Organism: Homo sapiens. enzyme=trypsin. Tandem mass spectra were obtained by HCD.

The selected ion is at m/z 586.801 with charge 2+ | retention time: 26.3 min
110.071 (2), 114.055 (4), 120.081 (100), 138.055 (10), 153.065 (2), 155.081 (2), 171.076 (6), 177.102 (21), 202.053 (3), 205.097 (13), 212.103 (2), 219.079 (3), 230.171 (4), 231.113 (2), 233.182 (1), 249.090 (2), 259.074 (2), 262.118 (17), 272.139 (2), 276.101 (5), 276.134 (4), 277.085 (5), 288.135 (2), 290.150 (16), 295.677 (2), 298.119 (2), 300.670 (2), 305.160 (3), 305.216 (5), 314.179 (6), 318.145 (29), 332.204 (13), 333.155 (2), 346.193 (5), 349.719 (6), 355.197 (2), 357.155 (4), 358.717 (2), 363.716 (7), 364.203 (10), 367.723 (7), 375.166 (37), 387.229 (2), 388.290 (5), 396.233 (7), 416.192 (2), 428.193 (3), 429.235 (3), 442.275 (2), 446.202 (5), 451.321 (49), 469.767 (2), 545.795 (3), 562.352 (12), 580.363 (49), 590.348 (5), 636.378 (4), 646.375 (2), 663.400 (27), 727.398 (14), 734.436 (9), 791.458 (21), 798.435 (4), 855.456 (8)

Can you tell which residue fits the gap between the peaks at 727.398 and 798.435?
That is a gap of 71.037, so it matches alanine (A) (residue mass 71.037).

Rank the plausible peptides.
(+42.01)-AGFGAM(+15.99)EK(+304.21) (99%)

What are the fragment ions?
114.06 b1, 120.08 F immonium, 153.07 b2-H2O, 171.08 b2, 177.10 int(GF-CO), 205.10 int(GF), 219.08 int(AM(+15.99)), 249.09 int(M(+15.99)E-CO), 259.07 int(M(+15.99)E-H2O), 262.12 int(GFG), 276.10 int(GAM(+15.99)), 276.13 int(FGA), 277.09 int(M(+15.99)E), 290.15 a3, 305.22 cleaved tag, 318.15 b3, 333.16 int(GFGA), 357.16 b4-H2O, 375.17 b4, 428.19 b5-H2O, 446.20 b5, 451.32 y1, 562.35 y2-H2O, 580.36 y2, 663.40 y3-CH4SO, 727.40 y3, 734.44 y4-CH4SO, 791.46 y5-CH4SO, 798.44 y4, 855.46 y5

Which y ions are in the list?
y1, y2, y3, y4 and y5.

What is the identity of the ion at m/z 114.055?
m/z 114.055 is due to b1, that is, the first residue (A), charge 1+.